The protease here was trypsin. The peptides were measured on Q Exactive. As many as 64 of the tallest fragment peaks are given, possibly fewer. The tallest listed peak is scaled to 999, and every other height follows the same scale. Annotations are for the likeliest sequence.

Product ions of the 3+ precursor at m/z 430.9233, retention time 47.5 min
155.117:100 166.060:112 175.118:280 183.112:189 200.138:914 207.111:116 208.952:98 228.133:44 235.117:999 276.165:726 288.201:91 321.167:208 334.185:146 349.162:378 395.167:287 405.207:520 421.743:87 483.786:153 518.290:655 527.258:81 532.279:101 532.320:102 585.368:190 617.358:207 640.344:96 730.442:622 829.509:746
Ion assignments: 175.118 [y1], 276.165 [y2], 405.207 [y3], 518.290 [y4], 617.358 [y5], 730.442 [y6], 829.509 [y7], 483.786 [y8^2], 228.133 [b2], 200.138 [a2], 235.117 [internal-PH], 334.185 [internal-PHV]
Best match: NLPHVLVLETR
Probability correct: 0.99
Modifications: none | Molecular formula: C58H99N17O16 | Calculated monoisotopic mass: 1289.7456 Da | Cleavages seen: 9 of 10 | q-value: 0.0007 | Neutral mass: 1289.748 Da